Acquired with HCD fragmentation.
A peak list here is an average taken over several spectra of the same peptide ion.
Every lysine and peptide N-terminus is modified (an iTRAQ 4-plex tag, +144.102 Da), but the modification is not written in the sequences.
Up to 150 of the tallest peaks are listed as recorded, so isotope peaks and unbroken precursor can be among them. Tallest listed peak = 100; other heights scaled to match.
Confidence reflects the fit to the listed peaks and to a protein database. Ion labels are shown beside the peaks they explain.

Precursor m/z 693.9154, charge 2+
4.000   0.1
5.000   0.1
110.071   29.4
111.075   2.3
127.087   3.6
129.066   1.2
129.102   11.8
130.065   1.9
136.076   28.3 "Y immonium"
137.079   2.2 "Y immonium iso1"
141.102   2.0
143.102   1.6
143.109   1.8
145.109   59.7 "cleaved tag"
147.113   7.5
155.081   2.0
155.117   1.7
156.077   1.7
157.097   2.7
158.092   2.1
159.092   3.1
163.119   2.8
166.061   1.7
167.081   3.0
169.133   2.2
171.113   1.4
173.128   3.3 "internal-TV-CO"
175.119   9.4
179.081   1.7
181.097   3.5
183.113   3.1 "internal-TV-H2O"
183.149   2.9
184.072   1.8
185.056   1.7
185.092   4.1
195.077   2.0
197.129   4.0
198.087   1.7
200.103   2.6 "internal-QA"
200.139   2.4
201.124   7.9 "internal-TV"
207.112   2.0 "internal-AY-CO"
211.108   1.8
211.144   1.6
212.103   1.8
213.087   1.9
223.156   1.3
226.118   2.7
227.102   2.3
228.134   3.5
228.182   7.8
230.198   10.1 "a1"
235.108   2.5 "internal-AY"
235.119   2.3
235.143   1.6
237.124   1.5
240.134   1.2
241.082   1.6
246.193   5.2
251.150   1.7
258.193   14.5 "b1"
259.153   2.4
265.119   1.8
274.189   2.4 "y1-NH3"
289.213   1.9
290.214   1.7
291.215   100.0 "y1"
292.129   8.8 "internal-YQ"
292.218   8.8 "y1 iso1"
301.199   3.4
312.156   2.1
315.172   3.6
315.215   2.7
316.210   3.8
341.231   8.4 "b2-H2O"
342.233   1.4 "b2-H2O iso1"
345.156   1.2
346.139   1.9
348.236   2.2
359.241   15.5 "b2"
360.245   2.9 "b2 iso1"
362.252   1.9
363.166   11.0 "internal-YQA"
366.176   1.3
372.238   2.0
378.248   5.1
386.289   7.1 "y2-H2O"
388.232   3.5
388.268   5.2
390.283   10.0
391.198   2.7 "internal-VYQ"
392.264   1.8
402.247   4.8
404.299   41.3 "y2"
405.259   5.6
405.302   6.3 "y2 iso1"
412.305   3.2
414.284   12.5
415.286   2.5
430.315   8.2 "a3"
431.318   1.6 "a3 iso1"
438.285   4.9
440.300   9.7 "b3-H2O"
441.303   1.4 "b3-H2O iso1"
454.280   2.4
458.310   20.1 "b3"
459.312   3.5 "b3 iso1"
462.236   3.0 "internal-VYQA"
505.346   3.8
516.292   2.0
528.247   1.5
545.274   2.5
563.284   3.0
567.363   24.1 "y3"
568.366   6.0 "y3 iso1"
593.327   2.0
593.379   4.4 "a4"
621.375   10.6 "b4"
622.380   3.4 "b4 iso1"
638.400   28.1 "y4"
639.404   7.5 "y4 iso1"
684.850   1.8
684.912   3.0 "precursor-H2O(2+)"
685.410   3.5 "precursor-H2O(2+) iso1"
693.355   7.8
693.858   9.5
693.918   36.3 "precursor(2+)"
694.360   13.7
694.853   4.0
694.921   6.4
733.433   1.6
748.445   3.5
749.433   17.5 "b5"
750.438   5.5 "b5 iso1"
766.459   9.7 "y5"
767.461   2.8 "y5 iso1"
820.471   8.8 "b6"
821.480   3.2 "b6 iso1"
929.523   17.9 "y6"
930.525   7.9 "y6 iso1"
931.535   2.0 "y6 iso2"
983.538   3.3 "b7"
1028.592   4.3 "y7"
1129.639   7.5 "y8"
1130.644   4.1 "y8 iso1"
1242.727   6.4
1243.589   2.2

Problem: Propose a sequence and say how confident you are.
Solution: ITVYQAYIK
Confidence: very high, 99%
Other possibilities: none in contention

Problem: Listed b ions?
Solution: b1, b2, b3, b4, b5, b6 and b7.

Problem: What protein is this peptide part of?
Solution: Formate-nitrite transporter (PF3D7_0316600, O77389), residues 248 to 256.

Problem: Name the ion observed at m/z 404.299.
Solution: m/z 404.299 is y2: the last 2 residues (IK), charge 1+.

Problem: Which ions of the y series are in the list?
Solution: y1, y2, y3, y4, y5, y6, y7 and y8.